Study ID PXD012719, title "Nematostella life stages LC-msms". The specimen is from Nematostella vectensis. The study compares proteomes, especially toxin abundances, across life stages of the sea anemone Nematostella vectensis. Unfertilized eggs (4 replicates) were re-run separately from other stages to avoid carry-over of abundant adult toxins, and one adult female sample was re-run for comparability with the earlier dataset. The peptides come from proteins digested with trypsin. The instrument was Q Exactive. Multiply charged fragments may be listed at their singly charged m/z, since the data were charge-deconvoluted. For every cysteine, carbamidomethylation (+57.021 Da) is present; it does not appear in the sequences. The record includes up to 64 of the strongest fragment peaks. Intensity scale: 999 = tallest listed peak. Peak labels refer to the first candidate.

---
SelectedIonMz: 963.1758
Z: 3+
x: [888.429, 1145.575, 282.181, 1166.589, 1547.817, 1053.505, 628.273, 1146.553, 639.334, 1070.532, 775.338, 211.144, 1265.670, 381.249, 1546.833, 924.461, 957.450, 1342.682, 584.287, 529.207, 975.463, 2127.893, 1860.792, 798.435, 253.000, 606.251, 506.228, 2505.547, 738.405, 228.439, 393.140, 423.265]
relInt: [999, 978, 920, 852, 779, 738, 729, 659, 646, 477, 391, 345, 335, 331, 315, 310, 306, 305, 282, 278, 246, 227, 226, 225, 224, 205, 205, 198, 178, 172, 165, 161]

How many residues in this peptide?
It has 26 residues.

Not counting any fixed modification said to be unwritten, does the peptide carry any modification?
No, none to report.

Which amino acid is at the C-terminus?
Lysine (K)

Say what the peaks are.
y3 +YIK 423.265, y5 +SE 639.334, y6 +V 738.405, y8 +DA 924.461, y9 +E 1053.505, y10 +L 1166.589, y11 +V 1265.670, y14 +PLA 1546.833, b4 529.207, b5 +V 628.273, b6 +F 775.338, b7 +L 888.429, b8 +S 975.463, b10 +LG 1145.575, b8-H2O 957.450, b9-H2O 1070.532, PL internal 211.144, PLA internal 282.181, VPLA internal 381.249

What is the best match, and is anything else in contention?
DFHEVFLSLGPVPLAVLEDAVSEYIK, probability 0.99

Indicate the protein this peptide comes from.
DUF885 domain-containing protein (NEMVEDRAFT_v1g203154, A7RWF4), residues 515 to 540 (shared; other genes: 1).

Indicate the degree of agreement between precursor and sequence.
m/z (calc) = 963.1758; error = 0.0 ppm.